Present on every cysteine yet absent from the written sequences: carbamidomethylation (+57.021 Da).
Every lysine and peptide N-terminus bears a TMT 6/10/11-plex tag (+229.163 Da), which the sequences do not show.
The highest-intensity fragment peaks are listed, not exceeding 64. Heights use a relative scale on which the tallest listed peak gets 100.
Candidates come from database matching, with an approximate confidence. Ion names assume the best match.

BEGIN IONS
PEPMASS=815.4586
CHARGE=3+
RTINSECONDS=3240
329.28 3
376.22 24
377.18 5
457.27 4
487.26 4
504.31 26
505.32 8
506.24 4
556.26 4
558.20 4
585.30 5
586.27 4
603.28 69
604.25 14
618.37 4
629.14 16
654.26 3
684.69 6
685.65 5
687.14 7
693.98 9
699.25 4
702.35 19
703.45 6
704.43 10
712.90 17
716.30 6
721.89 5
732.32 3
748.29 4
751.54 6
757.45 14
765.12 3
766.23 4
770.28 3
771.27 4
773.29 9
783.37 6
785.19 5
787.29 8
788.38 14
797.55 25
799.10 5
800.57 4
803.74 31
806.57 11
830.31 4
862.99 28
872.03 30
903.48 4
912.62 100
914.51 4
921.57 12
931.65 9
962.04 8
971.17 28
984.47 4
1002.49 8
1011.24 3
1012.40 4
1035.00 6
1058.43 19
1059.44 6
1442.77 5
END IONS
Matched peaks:
mz,ion
376.22,y1
377.18,y1 M+1
457.27,b2
487.26,y2-NH3
504.31,y2
505.32,y2 M+1
558.20,b3
585.30,y3-H2O
603.28,y3
604.25,y3 M+1
629.14,b4 or b11^2+
693.98,y11^2+
702.35,y4
703.45,y4 M+1
712.90,b13-H2O^2+
721.89,b13^2+
748.29,b14-H2O^2+
757.45,b14^2+
773.29,b6
830.31,b7
862.99,b16-H2O^2+
872.03,b16^2+
912.62,b17-H2O^2+
914.51,y6-NH3
921.57,b17^2+
931.65,y6
962.04,b18-H2O^2+
971.17,b18^2+
984.47,y7-H2O
1002.49,y7
1035.00,b19^2+
1058.43,b9
1059.44,b9 M+1
1442.77,b13
Suggested sequence: NLTAGSGPMPTSVAQTVVQK
Certainty: 0.99
Other possibilities: none in contention
Modified residues: only the fixed ones | Molecular formula: C100[13C]8H184N26[15N]2O33S | Monoisotopic mass: 2443.3510 Da | Mass error: +1.2 ppm | Explained intensity: 72% | Cleavages seen: 11 of 19 | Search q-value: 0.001 | Observed mass: 2443.354 Da | Termini: one end was not made by the enzyme

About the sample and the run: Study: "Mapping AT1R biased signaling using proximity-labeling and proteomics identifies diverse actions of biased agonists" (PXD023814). The specimen is from Homo sapiens. Conditions of this sample: material: cells (streptavidin-enriched proximity-labeled proteins); genotype: doxycycline-inducible AT1R-APEX overexpression; extract: biotin-streptavidin enrichment; method: TMT multiplexed labeling, Orbitrap. The proteins had been digested by trypsin. Fragmentation used: CID. Low-resolution MS/MS; allow 0.5 m/z on fragment masses.